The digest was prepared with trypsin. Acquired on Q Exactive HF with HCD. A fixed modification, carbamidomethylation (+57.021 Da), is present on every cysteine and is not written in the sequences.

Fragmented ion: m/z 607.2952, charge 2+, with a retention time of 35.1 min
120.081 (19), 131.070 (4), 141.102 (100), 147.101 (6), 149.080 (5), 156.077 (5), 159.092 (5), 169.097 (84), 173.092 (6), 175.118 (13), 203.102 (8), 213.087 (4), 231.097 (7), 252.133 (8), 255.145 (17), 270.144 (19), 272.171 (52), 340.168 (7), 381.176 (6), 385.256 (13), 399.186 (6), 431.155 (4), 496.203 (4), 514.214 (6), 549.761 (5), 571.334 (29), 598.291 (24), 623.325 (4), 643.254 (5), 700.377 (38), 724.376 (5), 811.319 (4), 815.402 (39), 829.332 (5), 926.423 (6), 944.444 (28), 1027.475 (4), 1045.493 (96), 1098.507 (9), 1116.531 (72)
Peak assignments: 175.118 y1, 272.171 y2, 385.256 y3, 571.334 y4, 700.377 y5, 815.402 y6, 944.444 y7, 1045.493 y8, 1116.531 y9, 169.097 b2, 270.144 b3, 399.186 b4, 514.214 b5, 643.254 b6, 829.332 b7, 255.145 y2-NH3, 1027.475 y8-H2O, 549.761 y9-H2O++, 252.133 b3-H2O, 381.176 b4-H2O, 496.203 b5-H2O, 811.319 b7-H2O, 141.102 a2, 598.291 p-H2O++, 173.092 int(AT), 203.102 int(TE-CO), 213.087 int(TE-H2O), 231.097 int(TE), 431.155 int(DEW), 159.092 imm W
Proposed peptide: PATEDEWIPR - 99%
Chemical formula: C54H80N14O18; Precursor mass error: -1.4 ppm; Bonds covered: 9 of 9; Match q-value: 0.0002; Observed mass: 1212.576 Da; Residues the ladder does not order: none